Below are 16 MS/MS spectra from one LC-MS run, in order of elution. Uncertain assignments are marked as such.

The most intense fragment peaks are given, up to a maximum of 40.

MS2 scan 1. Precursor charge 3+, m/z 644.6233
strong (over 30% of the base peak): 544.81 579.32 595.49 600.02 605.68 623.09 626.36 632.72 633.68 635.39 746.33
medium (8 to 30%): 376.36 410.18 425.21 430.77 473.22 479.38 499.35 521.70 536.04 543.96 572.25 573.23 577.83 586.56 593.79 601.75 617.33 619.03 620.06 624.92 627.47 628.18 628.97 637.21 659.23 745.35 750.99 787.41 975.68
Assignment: [TMT6plex]-TQTGDSSS[Phospho]ISSFSYR
Certainty: 0.40
Runners-up: [TMT6plex]-TQTGDSS[Phospho]SISSFSYR [0.35]; [TMT6plex]-TQTGDS[Phospho]SSISSFSYR [0.15]
Assignments for the leading candidate:
y3+ +SYR: 425.21
y4+ +F: 572.25
y5+ +S: 659.23
y6+ +S: 746.33
b4+: 617.33
b9++: 593.79
b10++ +S: 637.21
b9-H3PO4++: 544.81
b12-H2O++: 745.35

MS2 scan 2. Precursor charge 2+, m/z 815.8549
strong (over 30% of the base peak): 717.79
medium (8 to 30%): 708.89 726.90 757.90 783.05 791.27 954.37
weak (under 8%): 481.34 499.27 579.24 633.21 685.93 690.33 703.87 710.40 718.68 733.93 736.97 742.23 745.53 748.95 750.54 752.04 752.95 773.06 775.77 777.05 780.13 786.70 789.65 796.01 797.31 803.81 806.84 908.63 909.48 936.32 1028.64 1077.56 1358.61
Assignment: [TMT6plex]-S[Phospho]LS[Phospho]PSHLTEDR
Certainty: 0.85
Assignments:
y8+: 954.37
y8-H2O+: 936.32
b3-H3PO4+: 579.24
b10-H3PO4+: 1358.61
parent-H2O++: 806.84

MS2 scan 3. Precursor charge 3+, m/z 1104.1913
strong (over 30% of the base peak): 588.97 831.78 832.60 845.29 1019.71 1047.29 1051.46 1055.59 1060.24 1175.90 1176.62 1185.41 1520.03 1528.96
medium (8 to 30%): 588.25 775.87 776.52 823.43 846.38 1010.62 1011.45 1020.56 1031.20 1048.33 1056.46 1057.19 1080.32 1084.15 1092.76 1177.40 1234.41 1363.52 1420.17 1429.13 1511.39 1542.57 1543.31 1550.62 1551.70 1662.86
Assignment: [TMT6plex]-QNGSNDSDRYS[Phospho]DNEEDSK[TMT6plex]IELK[TMT6plex]
Certainty: 0.40
Runners-up: [TMT6plex]-QNGSNDS[Phospho]DRYSDNEEDSK[TMT6plex]IELK[TMT6plex] [0.35]; [TMT6plex]-QNGS[Phospho]NDSDRYSDNEEDSK[TMT6plex]IELK[TMT6plex] [0.10]
Assignments for the leading candidate:
y6+: 1175.90
y10+: 1662.86
y20++: 1420.17
b6+: 845.29
b8+ +SD: 1047.29
b12-H3PO4+: 1550.62
b12-H3PO4++: 775.87
b16-H3PO4++: 1019.71
b6+ M+1: 846.38
b8+ M+1: 1048.33
b12-H3PO4+ M+1: 1551.70

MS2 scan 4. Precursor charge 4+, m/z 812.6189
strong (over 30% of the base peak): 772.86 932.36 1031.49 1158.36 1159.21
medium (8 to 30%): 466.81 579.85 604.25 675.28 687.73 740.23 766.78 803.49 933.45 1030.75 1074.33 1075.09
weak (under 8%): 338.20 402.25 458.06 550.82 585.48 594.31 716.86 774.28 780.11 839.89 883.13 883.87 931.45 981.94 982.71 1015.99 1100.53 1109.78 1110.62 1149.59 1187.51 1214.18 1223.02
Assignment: [TMT6plex]-TSADAQEPASPVVSPQQS[Phospho]PPTS[Phospho]PHTWR
Certainty: 0.45
Runners-up: [TMT6plex]-TSADAQEPASPVVS[Phospho]PQQSPPTS[Phospho]PHTWR [0.20]; [TMT6plex]-TSADAQEPASPVVSPQQS[Phospho]PPTSPHT[Phospho]WR [0.10]
Assignments for the leading candidate:
y9++: 579.85
y13++: 839.89
y17++: 1030.75
y17+++: 687.73
y18++ +S: 1074.33
y20+++ +PA: 772.86
y21++ +E: 1223.02
b4+: 604.25
b5+ +A: 675.28
b6+ +Q: 803.49
b7+ +E: 932.36
b7++: 466.81
b9+ +PA: 1100.53
b10+ +S: 1187.51
y17-H3PO4++: 981.94
y20-H2O++: 1149.59
y20-H2O+++: 766.78
y19+++ or y20-H3PO4+++: 740.23
y9+ or y20++: 1158.36
b7+ M+1: 933.45

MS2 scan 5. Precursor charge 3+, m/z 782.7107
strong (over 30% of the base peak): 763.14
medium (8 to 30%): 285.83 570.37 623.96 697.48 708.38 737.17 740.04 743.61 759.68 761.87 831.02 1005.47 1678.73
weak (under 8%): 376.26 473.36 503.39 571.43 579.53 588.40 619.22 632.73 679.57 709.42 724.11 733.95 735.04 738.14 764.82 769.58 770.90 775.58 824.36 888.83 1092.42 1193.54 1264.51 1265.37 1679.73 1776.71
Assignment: [TMT6plex]-M[Oxidation]EIGDTLSTAEESS[Phospho]PPK[TMT6plex]
Certainty: 0.95
Assignments:
y1+ +K[TMT6plex]: 376.26
y2+ +P: 473.36
y3+ +P: 570.37
y3++: 285.83
y4+ +S[Phospho]: 737.17
y5+ +S: 824.36
b7+: 1005.47
b7++: 503.39
b8+ +S: 1092.42
b9+ +T: 1193.54
b10+ +A: 1264.51
b10++: 632.73
b11++ +E: 697.48
b12++ +E: 761.87
b14+ +SS[Phospho]: 1776.71
b9-H2O++: 588.40
b10-H2O++: 623.96
b14-H3PO4+: 1678.73
y3+ M+1: 571.43
b10+ M+1: 1265.37
b14-H3PO4+ M+1: 1679.73

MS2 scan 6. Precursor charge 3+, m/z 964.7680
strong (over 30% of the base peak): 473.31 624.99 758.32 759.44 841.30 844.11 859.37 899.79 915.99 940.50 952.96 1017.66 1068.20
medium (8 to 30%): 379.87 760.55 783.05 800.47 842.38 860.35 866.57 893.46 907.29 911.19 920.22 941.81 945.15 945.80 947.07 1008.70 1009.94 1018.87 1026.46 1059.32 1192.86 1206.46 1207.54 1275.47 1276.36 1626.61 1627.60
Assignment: [TMT6plex]-YTPTS[Phospho]PSYS[Phospho]PSSPEYTPTSPK[TMT6plex]
Certainty: 0.15
Runners-up: [TMT6plex]-YTPTS[Phospho]PSYSPSS[Phospho]PEYTPTSPK[TMT6plex] [0.15]; [TMT6plex]-YT[Phospho]PTS[Phospho]PSYSPSSPEYTPTSPK[TMT6plex] [0.10]; [TMT6plex]-YT[Phospho]PTSPSYS[Phospho]PSSPEYTPTSPK[TMT6plex] [0.10]
Assignments for the leading candidate:
y2+ +PK[TMT6plex]: 473.31
y5+ +PTS: 758.32
y5++: 379.87
y9++: 624.99
y13++: 844.11
b8+: 1206.46
b16++: 1068.20
y15-H3PO4++: 920.22
b5-H2O+: 841.30
b9-H3PO4+: 1275.47
b12-H2O+: 1626.61
y6+ or b5+: 859.37
y16++ or b15++: 1017.66
b16-H2O++ or b16-NH3++: 1059.32
y5+ M+1: 759.44
b5-H2O+ M+1: 842.38
b9-H3PO4+ M+1: 1276.36

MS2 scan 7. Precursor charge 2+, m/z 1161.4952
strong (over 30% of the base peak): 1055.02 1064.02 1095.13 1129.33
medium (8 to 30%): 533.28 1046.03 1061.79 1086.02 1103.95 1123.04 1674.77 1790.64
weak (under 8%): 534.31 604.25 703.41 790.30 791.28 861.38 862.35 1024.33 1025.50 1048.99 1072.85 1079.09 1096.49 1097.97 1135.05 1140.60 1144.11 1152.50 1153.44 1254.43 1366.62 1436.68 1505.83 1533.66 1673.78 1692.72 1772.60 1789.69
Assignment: [TMT6plex]-S[Phospho]SSMSS[Phospho]LTGAYASGIPSSSR
Certainty: 0.20
Runners-up: [TMT6plex]-SSS[Phospho]MSS[Phospho]LTGAYASGIPSSSR [0.15]; [TMT6plex]-SS[Phospho]SMSS[Phospho]LTGAYASGIPSSSR [0.15]; [TMT6plex]-S[Phospho]SSMS[Phospho]SLTGAYASGIPSSSR [0.10]
Assignments for the leading candidate:
y5+: 533.28
y7+ +GI: 703.41
y8+ +S: 790.30
y9+ +A: 861.38
y10+ +Y: 1024.33
y11+ +A: 1095.13
y14+ +LTG: 1366.62
y15+ +S[Phospho]: 1533.66
b15+: 1789.69
b4-H3PO4+: 604.25
b9-H3PO4+: 1129.33
b15-NH3+: 1772.60
y5+ M+1: 534.31
y8+ M+1: 791.28

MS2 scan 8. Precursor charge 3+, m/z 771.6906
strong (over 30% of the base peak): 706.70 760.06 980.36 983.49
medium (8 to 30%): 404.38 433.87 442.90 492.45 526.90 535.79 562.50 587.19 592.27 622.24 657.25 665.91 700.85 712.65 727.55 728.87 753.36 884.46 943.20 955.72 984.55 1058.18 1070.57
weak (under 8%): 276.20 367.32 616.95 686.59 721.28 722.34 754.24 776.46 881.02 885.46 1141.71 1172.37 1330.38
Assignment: [TMT6plex]-ELDPSLVSANDS[Phospho]PSGMQTR
Certainty: 0.90
Runners-up: [TMT6plex]-ELDPSLVSANDSPS[Phospho]GMQTR [0.05]
Assignments for the leading candidate:
y2+ +TR: 276.20
y3+ +Q: 404.38
y5+ +GM: 592.27
y7+ +PS: 776.46
y8+ +S[Phospho]: 943.20
y9+ +D: 1058.18
y10+ +N: 1172.37
y11++ +A: 622.24
y12+ +S: 1330.38
y12++: 665.91
b3+ +[TMT6plex]-ELD: 587.19
b6+ +PSL: 884.46
b6++: 442.90
b7+ +V: 983.49
b7++: 492.45
b8+ +S: 1070.57
b8++: 535.79
b9+ +A: 1141.71
b16++: 955.72
y12-H3PO4++: 616.95
b5-H2O+: 753.36
b9-H2O++: 562.50
b12-H2O++: 760.06
b15-H2O++: 881.02
y13-H2O++ or y13-NH3++: 706.70
b5-H2O+ M+1: 754.24
b6+ M+1: 885.46
b7+ M+1: 984.55

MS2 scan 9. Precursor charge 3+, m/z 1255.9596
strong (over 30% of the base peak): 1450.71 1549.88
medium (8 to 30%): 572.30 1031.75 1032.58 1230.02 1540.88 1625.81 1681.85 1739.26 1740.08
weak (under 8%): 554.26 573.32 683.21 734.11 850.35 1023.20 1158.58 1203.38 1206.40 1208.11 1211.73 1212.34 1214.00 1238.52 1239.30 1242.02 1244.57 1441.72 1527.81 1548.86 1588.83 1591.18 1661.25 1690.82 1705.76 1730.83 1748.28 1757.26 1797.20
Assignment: [TMT6plex]-TAST[Phospho]PTPPQTGGGLEPQANGETPQVAVIVRPDDR
Certainty: 0.30
Runners-up: [TMT6plex]-TASTPT[Phospho]PPQTGGGLEPQANGETPQVAVIVRPDDR [0.15]; [TMT6plex]-TAS[Phospho]TPTPPQTGGGLEPQANGETPQVAVIVRPDDR [0.10]
Assignments for the leading candidate:
y19++: 1031.75
y24++: 1238.52
y30++: 1548.86
b32++: 1739.26
y24-NH3++: 1230.02
b4-H3PO4+: 572.30
b6-H2O+: 850.35
b4-H3PO4+ M+1: 573.32

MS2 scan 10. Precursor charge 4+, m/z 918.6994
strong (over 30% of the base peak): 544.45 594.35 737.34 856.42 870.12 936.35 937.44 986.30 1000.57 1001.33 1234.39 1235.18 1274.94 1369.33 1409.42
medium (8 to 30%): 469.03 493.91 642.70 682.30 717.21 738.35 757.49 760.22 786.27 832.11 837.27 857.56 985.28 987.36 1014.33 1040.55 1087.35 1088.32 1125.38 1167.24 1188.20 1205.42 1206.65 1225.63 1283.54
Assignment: [TMT6plex]-T[Phospho]PETVVPTAPELQPSTSTDQPVTPEPTSQATR
Certainty: 0.25
Runners-up: [TMT6plex]-TPETVVPT[Phospho]APELQPSTSTDQPVTPEPTSQATR [0.15]; [TMT6plex]-TPETVVPTAPELQPSTS[Phospho]TDQPVTPEPTSQATR [0.15]; [TMT6plex]-TPETVVPTAPELQPS[Phospho]TSTDQPVTPEPTSQATR [0.10]
Assignments for the leading candidate:
y7+: 760.22
y9+ +PE: 986.30
y10+ +T: 1087.35
y12+ +PV: 1283.54
y19++: 1000.57
b5+: 837.27
b6+ +V: 936.35
b9+ +PTA: 1205.42
y12++ or b10-H2O++: 642.70
b17-H2O++ or b17-NH3++: 1014.33
y23++ or b21-H2O++: 1234.39
b6+ M+1: 937.44
y9+ M+1: 987.36
y10+ M+1: 1088.32

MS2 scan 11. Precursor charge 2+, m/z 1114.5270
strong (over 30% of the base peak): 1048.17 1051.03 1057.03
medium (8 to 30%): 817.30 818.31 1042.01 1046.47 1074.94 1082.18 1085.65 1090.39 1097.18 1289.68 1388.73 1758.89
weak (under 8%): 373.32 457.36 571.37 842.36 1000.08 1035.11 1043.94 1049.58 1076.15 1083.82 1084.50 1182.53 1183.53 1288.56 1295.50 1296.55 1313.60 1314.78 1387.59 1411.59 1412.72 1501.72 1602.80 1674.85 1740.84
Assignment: [TMT6plex]-NINMDNDLEVLTSS[Phospho]PTR
Certainty: 0.60
Runners-up: [TMT6plex]-NINMDNDLEVLTS[Phospho]SPTR [0.15]; [TMT6plex]-NINMDNDLEVLT[Phospho]SSPTR [0.10]
Assignments for the leading candidate:
y3+ +PTR: 373.32
y10+: 1182.53
y12+ +ND: 1411.59
b2+ +[TMT6plex]-NI: 457.36
b3+ +N: 571.37
b5+ +MD: 817.30
b7+ +ND: 1046.47
b9+ +LE: 1288.56
b10+ +V: 1387.59
y8-H3PO4+: 842.36
y10-H3PO4+: 1084.50
y12-H3PO4+: 1313.60

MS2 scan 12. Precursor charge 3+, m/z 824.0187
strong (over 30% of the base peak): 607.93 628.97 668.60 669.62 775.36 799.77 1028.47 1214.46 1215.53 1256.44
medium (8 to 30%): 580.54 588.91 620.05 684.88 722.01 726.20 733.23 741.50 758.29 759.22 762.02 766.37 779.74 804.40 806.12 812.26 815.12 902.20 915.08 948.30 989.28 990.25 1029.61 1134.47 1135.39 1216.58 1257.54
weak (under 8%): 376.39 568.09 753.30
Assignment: [TMT6plex]-SS[Phospho]ATSGDIWPGLSAYDNS[Phospho]PR
Certainty: 0.25
Runners-up: [TMT6plex]-S[Phospho]SATSGDIWPGLSAYDNS[Phospho]PR [0.25]; [TMT6plex]-SSATS[Phospho]GDIWPGLSAYDNS[Phospho]PR [0.20]; [TMT6plex]-SSAT[Phospho]SGDIWPGLSAYDNS[Phospho]PR [0.15]
Assignments for the leading candidate:
y7+: 902.20
y8+ +S: 989.28
y10++ +GL: 580.54
y11+ +P: 1256.44
y11++: 628.97
y12++ +W: 722.01
b8+: 1028.47
b9+ +W: 1214.46
b11++ +PG: 684.88
b12++ +L: 741.50
y6-H3PO4+: 733.23
y8+ M+1: 990.25
b8+ M+1: 1029.61
b9+ M+1: 1215.53
y11+ M+1: 1257.54

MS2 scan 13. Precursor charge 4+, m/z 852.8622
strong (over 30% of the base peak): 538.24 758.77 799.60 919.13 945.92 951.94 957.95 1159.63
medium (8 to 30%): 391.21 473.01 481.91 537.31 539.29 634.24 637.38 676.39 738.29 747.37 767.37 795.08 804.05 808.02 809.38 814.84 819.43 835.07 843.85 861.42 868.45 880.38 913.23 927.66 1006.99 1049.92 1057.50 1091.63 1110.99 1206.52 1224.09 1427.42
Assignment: [TMT6plex]-YGLLANTEDPTEMAS[Phospho]LDS[Phospho]DEETVFESR
Certainty: 0.70
Runners-up: [TMT6plex]-YGLLANTEDPTEMAS[Phospho]LDSDEET[Phospho]VFESR [0.05]; [TMT6plex]-YGLLANTEDPT[Phospho]EMASLDS[Phospho]DEETVFESR [0.05]; [TMT6plex]-YGLLANTEDPTEMASLDS[Phospho]DEET[Phospho]VFESR [0.05]
Assignments for the leading candidate:
y3+ +ESR: 391.21
y4+ +F: 538.24
y5+ +V: 637.38
y6+ +T: 738.29
y19++: 1159.63
y20++ +E: 1224.09
b4+: 676.39
b5+ +A: 747.37
b6+ +N: 861.42
b7++ +T: 481.91
b8+ +E: 1091.63
b9+ +D: 1206.52
b14++: 868.45
b15++ +S[Phospho]: 951.94
y4+ M+1: 539.29

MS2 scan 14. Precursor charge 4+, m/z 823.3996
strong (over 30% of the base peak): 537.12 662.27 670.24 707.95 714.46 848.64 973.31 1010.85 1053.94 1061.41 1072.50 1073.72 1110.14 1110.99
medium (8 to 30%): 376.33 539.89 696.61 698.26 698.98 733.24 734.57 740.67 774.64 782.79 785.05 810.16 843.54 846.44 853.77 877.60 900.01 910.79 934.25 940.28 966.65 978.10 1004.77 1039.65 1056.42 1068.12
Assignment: [TMT6plex]-TRS[Phospho]PDVISSAS[Phospho]TALSQDIPEIASEALSR
Certainty: 0.25
Runners-up: [TMT6plex]-TRS[Phospho]PDVISS[Phospho]ASTALSQDIPEIASEALSR [0.15]; [TMT6plex]-TRS[Phospho]PDVIS[Phospho]SASTALSQDIPEIASEALSR [0.10]; [TMT6plex]-TRS[Phospho]PDVISSASTALS[Phospho]QDIPEIASEALSR [0.10]
Assignments for the leading candidate:
y6+: 662.27
y7+ +A: 733.24
y8+ +I: 846.44
y10+ +PE: 1072.50
b4++: 376.33
b7++ +DVI: 539.89
b17++: 1053.94
b18++ +I: 1110.14
b13-H3PO4++: 782.79
b17-H3PO4++: 1004.77
b18-H3PO4++ or b7-NH3+: 1061.41

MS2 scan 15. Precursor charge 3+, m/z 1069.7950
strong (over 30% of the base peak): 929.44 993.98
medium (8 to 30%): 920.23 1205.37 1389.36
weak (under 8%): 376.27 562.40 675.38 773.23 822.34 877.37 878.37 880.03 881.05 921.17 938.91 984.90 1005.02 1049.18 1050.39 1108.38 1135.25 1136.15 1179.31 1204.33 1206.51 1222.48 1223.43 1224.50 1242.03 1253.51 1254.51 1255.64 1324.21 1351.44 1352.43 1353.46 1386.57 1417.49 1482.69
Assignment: [Acetyl]-MEEPQS[Phospho]DPSVEPPLS[Phospho]QETFSDLWK[TMT6plex]
Certainty: 0.45
Runners-up: [Acetyl]-MEEPQS[Phospho]DPSVEPPLSQET[Phospho]FSDLWK[TMT6plex] [0.25]; [Acetyl]-MEEPQS[Phospho]DPSVEPPLSQETFS[Phospho]DLWK[TMT6plex] [0.10]
Assignments for the leading candidate:
y1+ +K[TMT6plex]: 376.27
y2+ +W: 562.40
y3+ +L: 675.38
y5+ +SD: 877.37
y13++: 929.44
y17++: 1135.25
b10+: 1222.48
b11+ +E: 1351.44
y13-H3PO4++: 880.03
y13-H2O++: 920.23
b10-H2O+: 1204.33
b10-NH3+: 1205.37
b11-H3PO4+: 1253.51
y5+ M+1: 878.37
b10-NH3+ M+1: 1206.51
b10+ M+1: 1223.43

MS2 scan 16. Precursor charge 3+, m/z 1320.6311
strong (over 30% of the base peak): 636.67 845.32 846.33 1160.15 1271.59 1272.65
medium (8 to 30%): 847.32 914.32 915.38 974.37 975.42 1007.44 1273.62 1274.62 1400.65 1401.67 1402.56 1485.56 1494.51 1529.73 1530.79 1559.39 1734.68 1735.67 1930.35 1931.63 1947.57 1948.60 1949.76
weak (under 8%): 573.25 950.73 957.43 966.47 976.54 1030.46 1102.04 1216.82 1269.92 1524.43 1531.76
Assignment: [TMT6plex]-ETINNLDTS[Phospho]SSDFTILQEIEEPSLEPENEK[TMT6plex]
Certainty: 0.20
Runners-up: [TMT6plex]-ETINNLDTSSS[Phospho]DFTILQEIEEPSLEPENEK[TMT6plex] [0.20]; [TMT6plex]-ETINNLDTSS[Phospho]SDFTILQEIEEPSLEPENEK[TMT6plex] [0.20]; [TMT6plex]-ETINNLDT[Phospho]SSSDFTILQEIEEPSLEPENEK[TMT6plex] [0.15]
Assignments for the leading candidate:
y5+: 845.32
y9+: 1271.59
y9++: 636.67
y10+ +E: 1400.65
y11+ +E: 1529.73
y14++ +QEI: 950.73
y15++ +L: 1007.44
b3+ +[TMT6plex]-ETI: 573.25
b6+ +NNL: 914.32
y6-NH3+: 957.43
y6+ or b15++: 974.37

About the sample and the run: The material is from Homo sapiens. Experimental condition: strain: HEK293T; material: cells; extract: phosphopeptide enrichment (Fe-NTA); fraction: 4. Enzyme: trypsin. Mass spectrometer: Orbitrap Fusion Lumos. Fragmentation method: CID. Fragment tolerance: 0.5 m/z.